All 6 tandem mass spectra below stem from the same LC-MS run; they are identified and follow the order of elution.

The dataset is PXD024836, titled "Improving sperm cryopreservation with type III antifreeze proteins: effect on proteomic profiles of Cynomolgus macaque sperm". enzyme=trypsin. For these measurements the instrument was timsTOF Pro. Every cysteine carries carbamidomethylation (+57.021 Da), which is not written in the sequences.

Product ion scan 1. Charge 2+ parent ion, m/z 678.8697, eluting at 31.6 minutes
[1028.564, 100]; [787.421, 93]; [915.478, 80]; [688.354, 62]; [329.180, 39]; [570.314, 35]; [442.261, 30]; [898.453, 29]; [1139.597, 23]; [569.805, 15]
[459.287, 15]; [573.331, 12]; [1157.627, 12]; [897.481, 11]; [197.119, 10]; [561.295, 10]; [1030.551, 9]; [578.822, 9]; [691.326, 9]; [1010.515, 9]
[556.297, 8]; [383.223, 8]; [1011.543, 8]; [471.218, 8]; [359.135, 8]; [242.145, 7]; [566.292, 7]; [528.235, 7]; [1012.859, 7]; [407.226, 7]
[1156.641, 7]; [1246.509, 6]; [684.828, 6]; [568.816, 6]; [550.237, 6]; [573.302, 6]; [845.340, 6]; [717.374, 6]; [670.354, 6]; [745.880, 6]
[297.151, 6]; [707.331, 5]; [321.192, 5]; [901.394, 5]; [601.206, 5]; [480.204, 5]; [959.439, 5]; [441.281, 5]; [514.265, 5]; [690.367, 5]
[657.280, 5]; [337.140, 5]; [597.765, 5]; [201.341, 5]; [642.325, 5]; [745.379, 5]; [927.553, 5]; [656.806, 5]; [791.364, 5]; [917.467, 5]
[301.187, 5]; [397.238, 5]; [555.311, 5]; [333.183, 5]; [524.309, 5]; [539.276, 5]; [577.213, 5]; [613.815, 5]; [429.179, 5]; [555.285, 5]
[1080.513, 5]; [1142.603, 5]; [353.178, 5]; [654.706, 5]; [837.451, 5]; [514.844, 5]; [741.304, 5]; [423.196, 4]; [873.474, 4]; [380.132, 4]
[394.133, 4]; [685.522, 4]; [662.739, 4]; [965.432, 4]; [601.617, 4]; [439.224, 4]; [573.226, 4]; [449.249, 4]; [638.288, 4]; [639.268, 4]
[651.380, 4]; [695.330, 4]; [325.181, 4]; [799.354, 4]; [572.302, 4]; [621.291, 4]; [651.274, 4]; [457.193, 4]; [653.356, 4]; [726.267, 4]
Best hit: SLQLQVDNQALK
How sure: 99%
Formula: C58H101N17O20 | Backbone bonds with an ion: 6 of 11 | Precursor neutral mass: 1355.725 Da
Explained peaks: y4 459.287; y5 573.331; y6 688.354; y7 787.421; y8 915.478; y9 1028.564; b3 329.180; b4 442.261; b5 570.314; b8 898.453; y5-NH3 556.297; y9-NH3 1011.543; y10-NH3 1139.597; y10-H2O 2+ 569.805; b6-H2O 651.380; b10-NH3 1080.513; a3 301.187; precursor-NH3 2+ 670.354; int. LQ 242.145

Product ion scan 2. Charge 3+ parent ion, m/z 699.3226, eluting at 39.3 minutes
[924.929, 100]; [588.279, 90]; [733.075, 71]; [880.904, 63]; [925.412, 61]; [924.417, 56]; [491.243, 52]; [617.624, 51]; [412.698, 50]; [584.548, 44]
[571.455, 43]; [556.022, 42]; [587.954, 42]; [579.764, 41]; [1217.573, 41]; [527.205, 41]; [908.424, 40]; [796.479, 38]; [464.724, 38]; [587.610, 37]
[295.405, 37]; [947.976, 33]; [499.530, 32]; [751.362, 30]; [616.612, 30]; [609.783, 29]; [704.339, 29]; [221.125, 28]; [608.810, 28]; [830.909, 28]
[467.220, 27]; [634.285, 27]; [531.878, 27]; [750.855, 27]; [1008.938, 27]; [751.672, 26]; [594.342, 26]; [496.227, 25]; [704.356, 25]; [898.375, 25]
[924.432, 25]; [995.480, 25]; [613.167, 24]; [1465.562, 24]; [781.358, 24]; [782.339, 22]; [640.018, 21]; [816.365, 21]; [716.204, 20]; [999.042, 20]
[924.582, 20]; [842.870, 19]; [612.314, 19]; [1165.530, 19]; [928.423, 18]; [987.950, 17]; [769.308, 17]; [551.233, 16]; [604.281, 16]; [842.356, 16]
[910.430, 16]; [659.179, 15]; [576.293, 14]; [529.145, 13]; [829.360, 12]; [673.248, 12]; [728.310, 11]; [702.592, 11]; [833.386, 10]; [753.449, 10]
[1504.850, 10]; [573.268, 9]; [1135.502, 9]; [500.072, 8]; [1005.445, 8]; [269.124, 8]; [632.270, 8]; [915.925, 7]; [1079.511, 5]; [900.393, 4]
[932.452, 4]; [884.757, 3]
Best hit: TFSPYFHHFVEQCLQR
How sure: 90%
Formula: C97H134N26O25S | Backbone bonds with an ion: 9 of 15 | Precursor neutral mass: 2094.946 Da
Explained peaks: y4 576.293; y5 704.356; y6 833.386; y7 932.452; y8 1079.511; y9 2+ 608.810; y11 2+ 750.855; y13 2+ 880.904; y13 3+ 587.610; y14 2+ 924.432; y6-NH3 816.365; y14-NH3 2+ 915.925; a2 221.125; y11 2+ isotope 751.362

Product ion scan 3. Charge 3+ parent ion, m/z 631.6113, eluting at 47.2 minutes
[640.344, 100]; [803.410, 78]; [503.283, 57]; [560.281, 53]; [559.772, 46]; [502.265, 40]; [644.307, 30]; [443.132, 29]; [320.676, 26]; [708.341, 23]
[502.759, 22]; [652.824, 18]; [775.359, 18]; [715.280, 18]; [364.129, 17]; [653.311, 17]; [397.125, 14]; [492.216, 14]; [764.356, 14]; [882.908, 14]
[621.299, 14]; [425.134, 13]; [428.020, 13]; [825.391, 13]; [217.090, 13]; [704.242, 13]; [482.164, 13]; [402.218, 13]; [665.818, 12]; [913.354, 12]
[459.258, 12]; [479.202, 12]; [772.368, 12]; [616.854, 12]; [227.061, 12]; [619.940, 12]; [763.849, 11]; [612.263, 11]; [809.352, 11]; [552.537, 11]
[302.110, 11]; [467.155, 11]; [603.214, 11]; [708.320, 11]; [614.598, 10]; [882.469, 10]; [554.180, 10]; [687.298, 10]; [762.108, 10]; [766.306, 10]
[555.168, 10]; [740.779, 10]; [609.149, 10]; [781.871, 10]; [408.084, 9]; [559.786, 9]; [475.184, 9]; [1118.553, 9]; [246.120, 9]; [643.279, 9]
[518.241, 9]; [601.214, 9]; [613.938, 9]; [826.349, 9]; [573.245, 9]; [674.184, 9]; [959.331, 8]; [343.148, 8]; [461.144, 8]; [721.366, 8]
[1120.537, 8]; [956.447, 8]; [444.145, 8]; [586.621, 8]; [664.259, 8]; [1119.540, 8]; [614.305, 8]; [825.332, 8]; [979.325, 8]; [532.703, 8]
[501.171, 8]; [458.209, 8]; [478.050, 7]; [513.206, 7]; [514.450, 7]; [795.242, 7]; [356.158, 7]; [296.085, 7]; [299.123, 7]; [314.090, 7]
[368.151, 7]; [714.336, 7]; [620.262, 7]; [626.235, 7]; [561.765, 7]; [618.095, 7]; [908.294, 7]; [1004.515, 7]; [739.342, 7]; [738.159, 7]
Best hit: EDSEQWDSIYHALGSR
How sure: 90%
Formula: C81H117N23O30 | Backbone bonds with an ion: 7 of 15 | Precursor neutral mass: 1891.812 Da
Explained peaks: y5 503.283; y6 640.344; y6 2+ 320.676; y7 803.410; y7 2+ 402.218; y9 2+ 502.265; y10 1118.553; y10 2+ 559.786; y11 2+ 652.824; b4 461.144; y11-NH3 2+ 644.307; y12-NH3 2+ 708.341; y13-H2O 2+ 772.368; b2-H2O 227.061; b3-H2O 314.090; b4-H2O 443.132; b8-H2O 959.331

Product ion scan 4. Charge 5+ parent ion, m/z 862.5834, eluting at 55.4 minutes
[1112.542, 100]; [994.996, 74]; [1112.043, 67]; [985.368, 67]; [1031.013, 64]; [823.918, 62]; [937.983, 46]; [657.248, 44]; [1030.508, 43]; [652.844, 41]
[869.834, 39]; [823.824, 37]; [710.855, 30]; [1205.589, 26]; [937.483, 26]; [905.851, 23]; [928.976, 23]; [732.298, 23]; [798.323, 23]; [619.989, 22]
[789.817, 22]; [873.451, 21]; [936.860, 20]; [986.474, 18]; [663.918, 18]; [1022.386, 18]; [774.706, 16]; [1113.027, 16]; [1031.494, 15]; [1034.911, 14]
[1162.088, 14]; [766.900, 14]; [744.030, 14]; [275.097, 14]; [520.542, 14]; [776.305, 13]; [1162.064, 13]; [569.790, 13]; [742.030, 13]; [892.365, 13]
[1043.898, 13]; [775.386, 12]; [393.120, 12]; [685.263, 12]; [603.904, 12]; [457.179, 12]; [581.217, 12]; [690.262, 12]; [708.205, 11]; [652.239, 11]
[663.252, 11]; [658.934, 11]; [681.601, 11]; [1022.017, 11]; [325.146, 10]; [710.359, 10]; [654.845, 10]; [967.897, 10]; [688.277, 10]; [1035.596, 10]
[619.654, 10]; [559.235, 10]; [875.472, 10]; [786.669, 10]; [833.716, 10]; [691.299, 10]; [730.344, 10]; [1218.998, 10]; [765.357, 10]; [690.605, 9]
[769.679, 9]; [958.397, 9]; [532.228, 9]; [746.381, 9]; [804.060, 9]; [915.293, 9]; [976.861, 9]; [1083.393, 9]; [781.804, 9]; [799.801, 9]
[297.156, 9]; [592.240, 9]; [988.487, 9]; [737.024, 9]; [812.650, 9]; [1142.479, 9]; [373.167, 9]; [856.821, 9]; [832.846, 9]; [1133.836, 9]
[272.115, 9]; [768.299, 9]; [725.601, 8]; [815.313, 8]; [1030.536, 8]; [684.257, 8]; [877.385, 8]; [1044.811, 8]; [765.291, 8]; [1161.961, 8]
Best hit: VGDTEGEYHTASSENCYSVYADQVNIDYLMNRPQNLR
How sure: 90%
Formula: C182H274N52O66S2 | Backbone bonds with an ion: 14 of 36 | Precursor neutral mass: 4307.881 Da
Explained peaks: y10 2+ 652.844; y11 2+ 710.359; y12 2+ 766.900; y13 2+ 823.918; y14 2+ 873.451; y15 2+ 937.483; y16 2+ 994.996; y17 2+ 1030.508; y18 2+ 1112.043; y19 3+ 774.706; b4 373.167; b6 559.235; b7 688.277; b14 2+ 732.298; b19 2+ 1043.898; y15-NH3 2+ 928.976; y16-NH3 2+ 986.474; y17-NH3 2+ 1022.017; b11-H2O 1142.479; b18-H2O 2+ 985.368; b19-H2O 2+ 1034.911; y15 2+ isotope 937.983; y17 2+ isotope 1031.013; y18 2+ isotope 1112.542

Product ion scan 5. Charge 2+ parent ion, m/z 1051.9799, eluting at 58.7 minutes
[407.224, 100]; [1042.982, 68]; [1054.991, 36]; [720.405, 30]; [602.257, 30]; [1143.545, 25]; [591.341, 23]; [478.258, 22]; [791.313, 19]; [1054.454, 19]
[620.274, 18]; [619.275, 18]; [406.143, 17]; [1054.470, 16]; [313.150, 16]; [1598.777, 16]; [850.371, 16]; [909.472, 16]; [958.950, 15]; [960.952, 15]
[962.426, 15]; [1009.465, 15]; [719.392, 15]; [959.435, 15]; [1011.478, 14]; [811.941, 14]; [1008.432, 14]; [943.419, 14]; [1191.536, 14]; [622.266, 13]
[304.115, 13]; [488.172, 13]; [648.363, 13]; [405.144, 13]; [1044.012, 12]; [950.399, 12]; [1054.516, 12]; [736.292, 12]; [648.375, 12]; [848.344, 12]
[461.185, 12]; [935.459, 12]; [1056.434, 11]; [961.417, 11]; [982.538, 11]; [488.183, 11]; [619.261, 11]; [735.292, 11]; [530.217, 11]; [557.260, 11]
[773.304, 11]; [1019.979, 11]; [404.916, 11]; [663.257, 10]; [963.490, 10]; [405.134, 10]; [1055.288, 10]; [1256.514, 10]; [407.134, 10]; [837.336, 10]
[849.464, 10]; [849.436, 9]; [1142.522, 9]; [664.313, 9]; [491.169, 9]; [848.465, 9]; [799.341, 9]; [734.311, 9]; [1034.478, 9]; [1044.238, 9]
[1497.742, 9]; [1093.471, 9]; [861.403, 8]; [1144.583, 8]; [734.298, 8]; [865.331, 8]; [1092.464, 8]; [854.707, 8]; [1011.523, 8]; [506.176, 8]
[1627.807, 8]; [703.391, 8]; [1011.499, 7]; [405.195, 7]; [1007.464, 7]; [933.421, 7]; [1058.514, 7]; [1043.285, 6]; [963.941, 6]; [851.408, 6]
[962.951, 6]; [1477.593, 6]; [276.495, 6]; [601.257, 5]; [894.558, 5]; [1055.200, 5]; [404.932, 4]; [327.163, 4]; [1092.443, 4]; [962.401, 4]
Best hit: ADAM[Oxidation]TLDGGLMYEAGLAPYK
How sure: 99%
Formula: C92H143N21O31S2 | Backbone bonds with an ion: 14 of 19 | Precursor neutral mass: 2101.945 Da
Explained peaks: y3 407.224; y4 478.258; y5 591.341; y6 648.375; y7 719.392; y8 848.465; y9 1011.523; y18 2+ 958.950; b4 405.144; b6 619.275; b7 734.298; b8 791.313; b9 848.344; b10 961.417; b11 1092.464; y19-H2O 2+ 1007.464; b5-H2O 488.183; b6-H2O 601.257; b8-H2O 773.304; b10-H2O 943.419; precursor-H2O 2+ 1042.982; y8 isotope 849.464; b11 isotope 1093.471

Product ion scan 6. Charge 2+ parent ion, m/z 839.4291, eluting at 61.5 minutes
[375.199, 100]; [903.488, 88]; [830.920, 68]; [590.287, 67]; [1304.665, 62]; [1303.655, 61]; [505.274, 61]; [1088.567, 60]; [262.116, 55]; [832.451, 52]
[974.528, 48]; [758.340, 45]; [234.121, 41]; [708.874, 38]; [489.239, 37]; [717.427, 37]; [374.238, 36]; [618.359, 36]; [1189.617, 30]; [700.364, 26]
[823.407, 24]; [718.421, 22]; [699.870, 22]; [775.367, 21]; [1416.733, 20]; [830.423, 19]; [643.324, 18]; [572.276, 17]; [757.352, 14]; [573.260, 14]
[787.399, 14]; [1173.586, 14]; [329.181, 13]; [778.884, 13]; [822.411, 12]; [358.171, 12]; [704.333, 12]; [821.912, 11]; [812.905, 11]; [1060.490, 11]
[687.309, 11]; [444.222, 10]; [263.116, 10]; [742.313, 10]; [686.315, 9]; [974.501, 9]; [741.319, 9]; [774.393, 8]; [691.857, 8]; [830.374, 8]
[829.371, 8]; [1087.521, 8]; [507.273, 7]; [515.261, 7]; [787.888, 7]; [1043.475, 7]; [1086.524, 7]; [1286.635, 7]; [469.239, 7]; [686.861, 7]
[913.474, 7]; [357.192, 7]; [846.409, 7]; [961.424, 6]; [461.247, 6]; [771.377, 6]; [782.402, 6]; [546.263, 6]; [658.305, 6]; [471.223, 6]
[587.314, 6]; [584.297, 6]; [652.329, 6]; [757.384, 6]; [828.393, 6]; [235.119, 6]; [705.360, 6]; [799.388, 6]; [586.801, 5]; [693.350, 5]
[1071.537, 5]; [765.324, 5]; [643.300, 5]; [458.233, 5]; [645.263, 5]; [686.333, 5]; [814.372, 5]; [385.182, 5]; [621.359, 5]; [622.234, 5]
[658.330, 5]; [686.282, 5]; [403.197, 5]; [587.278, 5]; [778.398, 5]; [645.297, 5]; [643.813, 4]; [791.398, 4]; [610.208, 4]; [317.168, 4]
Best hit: NFINTNAADVIMGVAK
How sure: 99%
Formula: C73H120N20O23S | Backbone bonds with an ion: 12 of 15 | Precursor neutral mass: 1676.844 Da
Explained peaks: y4 374.238; y5 505.274; y6 618.359; y7 717.427; y8 832.451; y9 903.488; y10 974.528; y11 1088.567; y12 1189.617; y13 1303.655; y13 2+ 652.329; y14 1416.733; y14 2+ 708.874; y15 2+ 782.402; b2 262.116; b3 375.199; b4 489.239; b5 590.287; b6 704.333; b7 775.367; b8 846.409; b9 961.424; b10 1060.490; b11 1173.586; y11-NH3 1071.537; y12-NH3 2+ 586.801; y13-NH3 1286.635; y13-H2O 2+ 643.324; y13-NH3 2+ 643.813; y14-H2O 2+ 699.870; y14-NH3 2+ 700.364; b3-H2O 357.192; b3-NH3 358.171; b4-H2O 471.223; b5-H2O 572.276; b5-NH3 573.260; b6-H2O 686.315; b6-NH3 687.309; b7-H2O 757.352; b7-NH3 758.340; b8-H2O 828.393; b8-NH3 829.371; b10-NH3 1043.475; a2 234.121; a4 461.247; precursor-H2O 2+ 830.423; precursor-NH3 2+ 830.920; int. INT 329.181; b8-NH3 isotope 830.374; y13 isotope 1304.665